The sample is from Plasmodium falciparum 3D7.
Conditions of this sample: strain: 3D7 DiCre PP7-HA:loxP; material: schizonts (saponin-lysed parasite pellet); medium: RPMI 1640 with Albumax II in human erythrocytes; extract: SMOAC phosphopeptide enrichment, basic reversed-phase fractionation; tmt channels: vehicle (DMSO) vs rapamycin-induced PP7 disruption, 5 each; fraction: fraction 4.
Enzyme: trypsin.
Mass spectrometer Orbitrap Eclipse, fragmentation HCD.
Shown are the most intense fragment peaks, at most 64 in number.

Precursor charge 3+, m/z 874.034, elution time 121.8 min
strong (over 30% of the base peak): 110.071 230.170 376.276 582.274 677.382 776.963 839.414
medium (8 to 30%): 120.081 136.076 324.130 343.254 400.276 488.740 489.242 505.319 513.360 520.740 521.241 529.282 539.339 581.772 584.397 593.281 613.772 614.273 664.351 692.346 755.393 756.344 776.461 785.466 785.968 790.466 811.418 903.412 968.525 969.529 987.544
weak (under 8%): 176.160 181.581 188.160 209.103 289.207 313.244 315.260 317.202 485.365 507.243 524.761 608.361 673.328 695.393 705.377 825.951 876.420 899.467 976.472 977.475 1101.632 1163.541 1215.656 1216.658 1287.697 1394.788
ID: (tmt)-SM(ox)EYFHADIS(ph)QIS(ph)S(ph)YK(tmt)
Conf.: 0.75
Precursor neutral mass: 2619.080 Da
Fragment ions: 110.071 -> imm(H), 120.081 -> imm(F), 136.076 -> imm(Y), 230.170 -> cleaved tag, 289.207 -> a1, 317.202 -> b1, 324.130 -> internal HAD, 376.276 -> y1, 520.740 -> b6++, 521.241 -> b6++ iso1, 529.282 -> b3-CH4SO, 539.339 -> y2, 593.281 -> b3, 608.361 -> y3-H3PO4, 613.772 -> b8++, 692.346 -> b4-CH4SO, 756.344 -> b4, 839.414 -> b5-CH4SO, 903.412 -> b5, 976.472 -> b6-CH4SO, 977.475 -> b6-CH4SO iso1